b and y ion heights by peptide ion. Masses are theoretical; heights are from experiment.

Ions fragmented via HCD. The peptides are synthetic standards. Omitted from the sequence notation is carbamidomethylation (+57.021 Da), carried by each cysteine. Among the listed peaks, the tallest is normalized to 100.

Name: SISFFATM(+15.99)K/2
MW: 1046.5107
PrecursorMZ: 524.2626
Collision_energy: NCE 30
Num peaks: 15
147.113 3 y1
201.123 81 b2
288.155 20 b3
294.148 18 y2
307.154 3 y5 2+
380.689 3 y6 2+
395.196 23 y3
424.205 2 y7 2+
466.233 23 y4
480.747 1 y8 2+
582.292 1 b5
613.301 43 y5
760.370 17 y6
847.402 100 y7
960.486 1 y8

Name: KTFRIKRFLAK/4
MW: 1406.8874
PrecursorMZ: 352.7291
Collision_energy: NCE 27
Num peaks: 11
147.113 10 y1
218.150 2 y2
331.234 1 y3
381.753 1 y6 2+
393.589 10 y9 3+
421.268 10 b10 3+
427.271 100 y10 3+
438.295 1 y7 2+
478.302 1 y4
516.345 1 y8 2+
589.880 2 y9 2+

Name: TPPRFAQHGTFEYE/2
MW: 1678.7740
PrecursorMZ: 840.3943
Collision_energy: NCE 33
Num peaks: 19
148.060 15 y1
199.108 11 b2
311.124 32 y2
452.262 11 b4
468.246 15 b8 2+
496.757 48 b9 2+
547.281 55 b10 2+
620.815 30 b11 2+
670.367 17 b6
685.336 100 b12 2+
741.344 8 y12 2+
766.868 15 b13 2+
789.870 15 y13 2+
798.426 41 b7
882.363 12 y7
935.485 36 b8
992.506 9 b9
1093.554 9 b10
1481.681 17 y12

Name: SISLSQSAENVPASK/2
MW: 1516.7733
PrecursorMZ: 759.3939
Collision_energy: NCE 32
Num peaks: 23
147.113 2 y1
201.123 28 b2
234.145 11 y2
288.155 24 b3
305.182 5 y3
401.239 2 b4
402.235 100 y4
488.271 3 b5
501.303 7 y5
515.762 1 y10 2+
559.278 1 y11 2+
615.346 7 y6
744.389 9 y7
815.426 13 y8
902.458 24 y9
903.442 8 b9
1017.485 1 b10
1030.516 9 y10
1116.553 3 b11
1117.548 26 y11
1213.606 1 b12
1230.632 3 y12
1317.664 9 y13

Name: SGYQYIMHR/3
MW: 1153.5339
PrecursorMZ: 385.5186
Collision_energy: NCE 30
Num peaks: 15
145.061 18 b2
156.593 1 y2 2+
175.119 57 y1
222.113 2 y3 2+
278.655 5 y4 2+
308.124 8 b3
312.178 40 y2
360.187 8 y5 2+
436.183 7 b4
443.218 100 y3
534.258 2 y8 2+
556.302 59 y4
599.246 2 b5
719.366 77 y5
847.424 22 y6

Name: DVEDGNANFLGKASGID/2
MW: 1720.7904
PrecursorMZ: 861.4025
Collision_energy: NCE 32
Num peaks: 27
134.045 2 y1
215.103 64 b2
247.129 21 y2
304.150 5 y3
344.145 20 b3
391.182 7 y4
459.172 8 b4
462.219 8 y5
516.194 8 b5
590.314 23 y6
630.237 7 b6
647.336 100 y7
701.274 28 b7
760.420 51 y8
815.317 4 b8
907.488 29 y9
962.385 15 b9
1021.531 33 y10
1092.568 20 y11
1132.491 4 b11
1206.611 7 y12
1263.633 13 y13
1331.623 7 b13
1378.660 13 y14
1418.655 4 b14
1475.676 5 b15
1507.702 5 y15

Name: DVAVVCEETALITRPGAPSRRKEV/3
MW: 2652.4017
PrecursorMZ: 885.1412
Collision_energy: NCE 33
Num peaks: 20
215.103 62 b2
286.140 100 b3
385.208 33 b4
484.277 3 b5
531.325 3 y4
548.815 5 y10 2+
626.865 1 y11 2+
677.389 3 y12 2+
733.931 3 y13 2+
825.992 4 y15 2+
871.511 1 y7
876.516 8 y16 2+
941.037 9 y17 2+
942.548 2 y8
1005.558 9 y18 2+
1085.573 29 y19 2+
1096.622 2 y10
1135.108 23 y20 2+
1184.642 5 y21 2+
1220.161 3 y22 2+